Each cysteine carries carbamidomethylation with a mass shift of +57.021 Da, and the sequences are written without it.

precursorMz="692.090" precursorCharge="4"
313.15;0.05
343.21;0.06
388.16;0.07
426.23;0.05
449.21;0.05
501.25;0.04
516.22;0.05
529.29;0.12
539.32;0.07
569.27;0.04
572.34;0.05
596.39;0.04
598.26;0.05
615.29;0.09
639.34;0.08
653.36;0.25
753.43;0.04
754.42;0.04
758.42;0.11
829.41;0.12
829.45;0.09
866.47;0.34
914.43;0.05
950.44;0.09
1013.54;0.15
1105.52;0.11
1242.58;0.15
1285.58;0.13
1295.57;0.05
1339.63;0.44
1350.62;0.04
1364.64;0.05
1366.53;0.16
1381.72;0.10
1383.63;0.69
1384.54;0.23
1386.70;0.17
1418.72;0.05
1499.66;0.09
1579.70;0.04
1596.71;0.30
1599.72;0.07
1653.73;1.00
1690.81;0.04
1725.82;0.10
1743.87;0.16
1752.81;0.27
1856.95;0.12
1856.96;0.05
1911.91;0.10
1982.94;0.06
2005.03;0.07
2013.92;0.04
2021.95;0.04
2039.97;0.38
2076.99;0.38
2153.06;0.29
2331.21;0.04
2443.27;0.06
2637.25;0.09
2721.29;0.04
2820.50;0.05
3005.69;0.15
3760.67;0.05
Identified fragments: y3 +PAR at 343.21 | y4 +W at 529.29 | y6 +HY at 829.41 | y8 +FE at 1105.52 | y9 +H at 1242.58 | y10 +P at 1339.63 | y11 +C at 1499.66 | y12 +P at 1596.71 | y13 +G at 1653.73 | y14 +V at 1752.81 | y15^2 +F at 950.44 | y16 +N at 2013.92 | b4 at 426.23 | b5 +L at 539.32 | b6 +N at 653.36 | b8 +VN at 866.47 | b9 +F at 1013.54 | int PSQ at 313.15 | int PSQLNV at 639.34
Top candidate: IPSQLNVNFVGPCPHFEHYWPAR
How sure: high, 99%
Not ruled out: none
Modified residues: only the fixed ones | Formula: C129H181N35O32S | Theoretical neutral mass: 2764.3333 Da | Explained intensity: 43% | Bonds covered: 15 of 22 | Taxon: Mus musculus | Precursor neutral mass: 2764.331 Da | Order taken from the database: I1-Q4, F16-E17, H18-Y19, P21-R23

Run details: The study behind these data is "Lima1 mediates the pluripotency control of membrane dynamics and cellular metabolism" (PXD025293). Sample origin: Mus musculus. Enzyme used for proteolysis: trypsin. These spectra were measured on timsTOF Pro. Multiply charged fragments may be listed at their singly charged m/z, since the data were charge-deconvoluted.